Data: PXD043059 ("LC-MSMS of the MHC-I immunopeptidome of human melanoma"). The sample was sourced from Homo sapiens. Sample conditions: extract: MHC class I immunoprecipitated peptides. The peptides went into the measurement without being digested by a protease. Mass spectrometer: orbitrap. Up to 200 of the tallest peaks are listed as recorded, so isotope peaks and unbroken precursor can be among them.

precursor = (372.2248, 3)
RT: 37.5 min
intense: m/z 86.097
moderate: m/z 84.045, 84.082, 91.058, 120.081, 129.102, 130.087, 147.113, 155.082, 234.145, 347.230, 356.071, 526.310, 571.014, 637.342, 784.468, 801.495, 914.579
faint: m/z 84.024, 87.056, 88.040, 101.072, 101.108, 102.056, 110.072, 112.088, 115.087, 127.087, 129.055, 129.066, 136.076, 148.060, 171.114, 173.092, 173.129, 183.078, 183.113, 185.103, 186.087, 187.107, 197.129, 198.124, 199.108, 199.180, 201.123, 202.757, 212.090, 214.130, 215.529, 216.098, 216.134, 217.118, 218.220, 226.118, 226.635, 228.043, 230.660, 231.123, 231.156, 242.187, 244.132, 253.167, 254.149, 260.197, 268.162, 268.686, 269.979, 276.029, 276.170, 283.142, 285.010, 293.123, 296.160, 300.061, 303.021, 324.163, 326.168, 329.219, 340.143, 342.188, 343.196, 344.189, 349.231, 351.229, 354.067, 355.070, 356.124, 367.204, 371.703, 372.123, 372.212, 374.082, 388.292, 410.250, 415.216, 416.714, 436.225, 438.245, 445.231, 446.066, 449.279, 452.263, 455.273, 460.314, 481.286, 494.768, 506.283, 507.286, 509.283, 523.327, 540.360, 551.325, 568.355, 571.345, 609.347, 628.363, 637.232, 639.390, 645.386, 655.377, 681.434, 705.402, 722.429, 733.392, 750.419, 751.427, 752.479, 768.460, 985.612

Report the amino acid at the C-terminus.
Residue: lysine (K).

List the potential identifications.
EAIRGQILSK [0.99]

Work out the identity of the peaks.
imm(E-H2O) (84.045), imm(K-NH3) (84.082), imm(L/I) (86.097), imm(Q) (101.072), imm(K) (101.108), a1 (102.056), imm(R-NH3) (112.088), y1-H2O (129.102), y1-NH3 (130.087), y1 (147.113), a2 (173.092), int LS-CO (173.129), b2-H2O (183.078), int LS-H2O (183.113), int GQ (186.087), int LS (201.123), int RG (214.130), y2-H2O (216.134), y2-NH3 (217.118), b4-H2O 2+ (226.635), y4 2+ (230.660), y2 (234.145), b3-H2O (296.160), y3-H2O (329.219), int RGQ (342.188), y3 (347.230), y8-NH3 2+ (449.279), b4-H2O (452.263), int IRGQ (455.273), y4 (460.314), b5-H2O (509.283), y6-NH3 (628.363), b6-H2O (637.342), b7-H2O (750.419), b7-H2O isotope (751.427), y7-NH3 (784.468), y7 (801.495), y8 (914.579), y9 (985.612)